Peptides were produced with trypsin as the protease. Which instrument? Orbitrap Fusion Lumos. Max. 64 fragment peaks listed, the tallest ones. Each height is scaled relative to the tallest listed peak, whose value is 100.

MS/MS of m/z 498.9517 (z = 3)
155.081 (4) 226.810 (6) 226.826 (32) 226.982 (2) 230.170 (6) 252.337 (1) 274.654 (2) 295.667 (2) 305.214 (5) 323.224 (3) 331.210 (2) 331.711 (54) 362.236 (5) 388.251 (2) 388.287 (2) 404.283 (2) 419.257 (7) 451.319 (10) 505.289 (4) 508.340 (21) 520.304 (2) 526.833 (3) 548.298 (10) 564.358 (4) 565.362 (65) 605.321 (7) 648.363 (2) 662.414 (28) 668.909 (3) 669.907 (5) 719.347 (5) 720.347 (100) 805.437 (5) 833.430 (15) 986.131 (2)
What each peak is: 720.347 b5; 565.362 y3; 331.711 y4(2+); 662.414 y4; 508.340 y2; 833.430 b6; 548.298 b3; 451.319 y1; 419.257 b2; 605.321 b4; 362.236 b1; 305.214 tag ion; 805.437 a6; 155.081 internal-PG; 520.304 a3; 388.251 y5(2+)
Likeliest peptide: (tmtpro)-GGEGDLPGGK(tmtpro) (0.99)
PTMs: a TMTpro tag on the N-terminus and a TMTpro tag on K10 | Elemental formula: C52[13C]14H109N13[15N]4O21 | Calculated mass: 1493.8335 Da | Explained intensity: 80% | Taxon: Bdellovibrio bacteriovorus | Observed mass: 1493.833 Da | Order not shown by the fragments: none